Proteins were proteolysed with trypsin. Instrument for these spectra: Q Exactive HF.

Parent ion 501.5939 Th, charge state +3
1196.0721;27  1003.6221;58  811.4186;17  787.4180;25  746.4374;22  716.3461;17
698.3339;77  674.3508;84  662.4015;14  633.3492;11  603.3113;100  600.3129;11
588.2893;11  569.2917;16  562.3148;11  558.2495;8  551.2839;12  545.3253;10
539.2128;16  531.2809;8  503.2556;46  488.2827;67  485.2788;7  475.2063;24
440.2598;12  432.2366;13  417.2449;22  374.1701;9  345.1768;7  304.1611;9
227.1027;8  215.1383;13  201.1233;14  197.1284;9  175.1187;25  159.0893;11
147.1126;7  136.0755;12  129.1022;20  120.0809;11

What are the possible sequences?
EISKEEIADALER (high)

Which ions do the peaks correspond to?
175.1187 y1
304.1611 y2
417.2449 y3
488.2827 y4
603.3113 y5
674.3508 y6
716.3461 b6
600.3129 b11 2+
569.2917 b5-H2O
698.3339 b6-H2O
811.4186 b7-H2O
215.1383 a2
201.1233 internal IS
345.1768 internal SKE